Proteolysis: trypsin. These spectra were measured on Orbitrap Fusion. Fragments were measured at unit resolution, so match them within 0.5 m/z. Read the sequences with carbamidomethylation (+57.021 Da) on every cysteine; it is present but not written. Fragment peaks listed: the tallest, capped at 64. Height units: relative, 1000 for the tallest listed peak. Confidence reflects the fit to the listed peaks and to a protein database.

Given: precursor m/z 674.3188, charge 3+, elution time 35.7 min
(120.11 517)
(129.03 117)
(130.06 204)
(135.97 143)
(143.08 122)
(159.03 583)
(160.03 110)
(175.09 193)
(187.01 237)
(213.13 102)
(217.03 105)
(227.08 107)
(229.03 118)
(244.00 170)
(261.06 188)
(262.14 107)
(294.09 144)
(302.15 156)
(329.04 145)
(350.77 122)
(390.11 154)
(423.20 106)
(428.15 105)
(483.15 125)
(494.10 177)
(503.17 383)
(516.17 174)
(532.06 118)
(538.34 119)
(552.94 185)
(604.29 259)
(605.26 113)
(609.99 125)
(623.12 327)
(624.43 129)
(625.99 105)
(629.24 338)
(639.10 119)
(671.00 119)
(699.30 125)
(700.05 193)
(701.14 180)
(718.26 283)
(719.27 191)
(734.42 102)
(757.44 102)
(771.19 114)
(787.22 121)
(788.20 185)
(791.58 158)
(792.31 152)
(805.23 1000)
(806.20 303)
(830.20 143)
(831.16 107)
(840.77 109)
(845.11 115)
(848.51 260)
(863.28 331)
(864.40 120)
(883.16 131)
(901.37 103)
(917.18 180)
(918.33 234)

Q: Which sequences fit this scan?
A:
* GEGLDQAMDWLSNTLQSR: 99%

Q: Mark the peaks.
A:
mz,ion
159.03,imm W
175.09,y1
187.01,b2
244.00,b3
390.11,y3
503.17,y4
552.94,y9^2+
604.29,y5
605.26,y5 M+1
718.26,y6
805.23,y7
806.20,y7 M+1
901.37,y8-NH3
917.18,b9
918.33,y8

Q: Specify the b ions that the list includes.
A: b2, b3 and b9.

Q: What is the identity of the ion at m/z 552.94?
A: Identity of m/z 552.94: y9^2+ - the last 9 residues (WLSNTLQSR), charge 2+.